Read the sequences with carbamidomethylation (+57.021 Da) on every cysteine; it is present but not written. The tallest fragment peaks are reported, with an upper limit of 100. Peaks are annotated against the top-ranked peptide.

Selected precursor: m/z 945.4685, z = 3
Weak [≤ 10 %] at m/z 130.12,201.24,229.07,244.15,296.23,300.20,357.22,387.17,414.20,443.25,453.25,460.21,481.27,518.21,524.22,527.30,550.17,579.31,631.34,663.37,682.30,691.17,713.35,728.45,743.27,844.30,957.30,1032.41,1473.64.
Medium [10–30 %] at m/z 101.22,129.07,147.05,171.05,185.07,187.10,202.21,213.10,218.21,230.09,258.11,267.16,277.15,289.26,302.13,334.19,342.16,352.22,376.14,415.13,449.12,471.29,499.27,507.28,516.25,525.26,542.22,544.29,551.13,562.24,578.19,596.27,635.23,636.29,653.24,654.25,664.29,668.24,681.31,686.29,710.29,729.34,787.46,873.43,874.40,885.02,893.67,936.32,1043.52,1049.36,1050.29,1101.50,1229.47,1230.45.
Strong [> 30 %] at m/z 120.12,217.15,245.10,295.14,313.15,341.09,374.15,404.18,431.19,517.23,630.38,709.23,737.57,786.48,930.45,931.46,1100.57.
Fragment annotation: y1 (147.05), y3 (289.26), y4 (404.18), y5 (517.23), y6 (630.38), y7 (729.34), y8 (786.48), y9 (873.43), y10 (930.45), y11 (1043.52), y12 (1100.57), y15 (1473.64), y15²⁺ (737.57), y18²⁺ (893.67), b2 (295.14), b3 (352.22), b4 (481.27), b5 (596.27), b6 (709.23), b9 (1049.36), y1-H2O (129.07), y4-NH3 (387.17), y5-H2O (499.27), b5-H2O (578.19), b9-NH3 (1032.41), a2 (267.16), a6 or b12²⁺ (681.31), immonium F (120.12), y5 isotope (518.21), y6 isotope (631.34), b6 isotope (710.29), y8 isotope (787.46), y9 isotope (874.40), y10 isotope (931.46), b9 isotope (1050.29), y12 isotope (1101.50)
Plausible peptides: {"FFGEDLPDQPSQPFEGLGSGVIIDAAK": "75%", "FFGDELPDQPSQPFEGLGSGVIIDAAK": "25%"}
More than one sequence is compatible with the scan.

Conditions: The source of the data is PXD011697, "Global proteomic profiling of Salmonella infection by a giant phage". The sample analysed here came from Salmonella phage SPN3US. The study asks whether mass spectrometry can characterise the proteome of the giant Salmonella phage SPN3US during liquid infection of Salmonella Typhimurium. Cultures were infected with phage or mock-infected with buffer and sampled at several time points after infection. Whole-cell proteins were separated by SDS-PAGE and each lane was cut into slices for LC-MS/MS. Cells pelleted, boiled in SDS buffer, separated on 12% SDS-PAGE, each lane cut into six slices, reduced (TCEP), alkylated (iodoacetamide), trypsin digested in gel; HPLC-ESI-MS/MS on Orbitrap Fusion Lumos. Conditions of this sample: material: cells; medium: M9CA medium with glucose. Protease for the digest: trypsin. Measured on Orbitrap Fusion Lumos. Low-resolution MS/MS; allow 0.5 m/z on fragment masses.